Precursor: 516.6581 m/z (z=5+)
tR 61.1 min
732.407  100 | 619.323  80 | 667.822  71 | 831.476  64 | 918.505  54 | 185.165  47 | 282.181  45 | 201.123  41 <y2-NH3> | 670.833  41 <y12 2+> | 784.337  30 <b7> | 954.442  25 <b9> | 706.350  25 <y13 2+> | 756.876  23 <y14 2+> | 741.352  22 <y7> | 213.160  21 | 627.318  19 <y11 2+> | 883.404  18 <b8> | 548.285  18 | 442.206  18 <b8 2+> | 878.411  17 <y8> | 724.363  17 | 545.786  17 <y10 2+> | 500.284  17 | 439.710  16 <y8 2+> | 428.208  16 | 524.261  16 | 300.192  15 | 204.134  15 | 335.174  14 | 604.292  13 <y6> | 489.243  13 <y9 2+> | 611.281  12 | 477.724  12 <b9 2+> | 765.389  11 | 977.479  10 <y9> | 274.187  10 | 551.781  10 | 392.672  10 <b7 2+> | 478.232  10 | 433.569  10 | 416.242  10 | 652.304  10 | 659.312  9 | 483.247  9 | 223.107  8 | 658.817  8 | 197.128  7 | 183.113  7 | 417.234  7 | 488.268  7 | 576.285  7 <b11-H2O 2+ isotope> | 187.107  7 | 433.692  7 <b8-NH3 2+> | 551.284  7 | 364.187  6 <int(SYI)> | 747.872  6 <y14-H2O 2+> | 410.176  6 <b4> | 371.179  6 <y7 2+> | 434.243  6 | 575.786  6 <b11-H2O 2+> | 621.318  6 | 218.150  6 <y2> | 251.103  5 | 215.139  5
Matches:
* SGQHPYNVALTASYIVHHGEEAAK (prob. 0.99)
Mods: none
Calculated mass: 2578.2564 Da
Mass error: -0.9 ppm
Intensity explained: 35%
Cleavages seen: 14 of 23
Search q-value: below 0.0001
Protein's organism: Paracoccus denitrificans
Observed mass: 2578.254 Da
Order not fixed by the main ion series: S1-H4, P5-N7, G19-A22, A23-K24

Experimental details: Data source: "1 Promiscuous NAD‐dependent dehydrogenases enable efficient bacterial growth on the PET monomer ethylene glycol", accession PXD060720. Biological source: Paracoccus denitrificans SD1. Recorded for this sample: material: cells. Digestion protease: trypsin. Acquisition details: instrument Orbitrap Exploris 480, fragmentation HCD.